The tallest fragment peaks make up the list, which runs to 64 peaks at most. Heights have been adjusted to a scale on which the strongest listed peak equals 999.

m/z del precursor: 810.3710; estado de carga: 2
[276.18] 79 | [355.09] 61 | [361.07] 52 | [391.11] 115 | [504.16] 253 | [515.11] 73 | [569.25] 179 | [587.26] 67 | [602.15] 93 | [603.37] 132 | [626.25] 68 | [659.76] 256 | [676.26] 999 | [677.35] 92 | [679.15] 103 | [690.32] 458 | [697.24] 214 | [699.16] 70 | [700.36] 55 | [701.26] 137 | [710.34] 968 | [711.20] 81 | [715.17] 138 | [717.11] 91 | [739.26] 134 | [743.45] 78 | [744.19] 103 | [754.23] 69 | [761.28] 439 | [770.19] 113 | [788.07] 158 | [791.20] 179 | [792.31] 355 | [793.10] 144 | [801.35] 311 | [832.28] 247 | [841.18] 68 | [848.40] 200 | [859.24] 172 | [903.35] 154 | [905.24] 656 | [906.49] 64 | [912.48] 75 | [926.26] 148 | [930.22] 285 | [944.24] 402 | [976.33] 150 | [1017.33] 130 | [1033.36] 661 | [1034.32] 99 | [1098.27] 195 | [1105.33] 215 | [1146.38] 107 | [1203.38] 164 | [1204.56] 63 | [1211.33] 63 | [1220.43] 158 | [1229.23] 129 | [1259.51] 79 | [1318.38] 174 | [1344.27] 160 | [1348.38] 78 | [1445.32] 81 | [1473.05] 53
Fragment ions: y6 = 676.26; y15²⁺ = 710.34; y11 = 1033.36; y9 = 905.24; b11 = 944.24; precursor-H2O²⁺ = 801.35; y14²⁺ = 659.76; b8-H2O = 697.24; y8 = 848.40; y7 = 791.20; b6-H2O = 569.25; y14 = 1318.38; y13 = 1203.38; y10 = 976.33; b11-H2O = 926.26; b8 = 715.17; y12 = 1146.38; y11 isotope = 1034.32; y13²⁺ = 602.15; y6 isotope = 677.35; b16 = 1445.32; b14 = 1259.51; b9-H2O = 754.23; b7-H2O = 626.25; b6 = 587.26; y13 isotope = 1204.56; y3 = 361.07
Proposed peptide: SLTN(deam)GLGAGGDPSMGER
Conf.: probable, 95%
Chemical formula: C64H106N20O27S
Share of listed intensity explained: 55%
Taxon: Halobacterium salinarum

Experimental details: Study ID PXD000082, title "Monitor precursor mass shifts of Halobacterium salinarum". Organisms in this study: Halobacterium salinarum and Homo sapiens. Recorded for this sample: strain: NRC-1; material: gas vesicle-depleted cell lysate; medium: complex Halobacterium medium with trace metals (CM+). Digestion was done with trypsin. Mass spectrometer LTQ Orbitrap, fragmentation CID. Low-resolution MS/MS; allow 0.5 m/z on fragment masses.